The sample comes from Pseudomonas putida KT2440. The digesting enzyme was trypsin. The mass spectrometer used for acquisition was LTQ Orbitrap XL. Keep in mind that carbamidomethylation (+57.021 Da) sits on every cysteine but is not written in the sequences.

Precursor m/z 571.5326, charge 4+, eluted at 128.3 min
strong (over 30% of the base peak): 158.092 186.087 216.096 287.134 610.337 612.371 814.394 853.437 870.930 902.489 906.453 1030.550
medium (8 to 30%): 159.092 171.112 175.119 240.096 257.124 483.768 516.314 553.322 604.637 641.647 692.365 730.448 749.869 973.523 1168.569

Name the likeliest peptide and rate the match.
{"NAASQALEDSKSDIGWGHQIR": "99%"}

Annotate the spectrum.
175.119 (y_1) | 553.322 (y_4) | 610.337 (y_5) | 853.437 (y_7) | 483.768 (y_8²⁺) | 1168.569 (y_10) | 692.365 (y_12²⁺) | 749.869 (y_13²⁺) | 814.394 (y_14²⁺) | 870.930 (y_15²⁺) | 906.453 (y_16²⁺) | 604.637 (y_16³⁺) | 186.087 (b_2) | 257.124 (b_3) | 240.096 (b_3-NH3) | 158.092 (a_2) | 171.112 (IG internal) | 216.096 (SQ internal) | 287.134 (ASQ internal) | 159.092 (W immonium)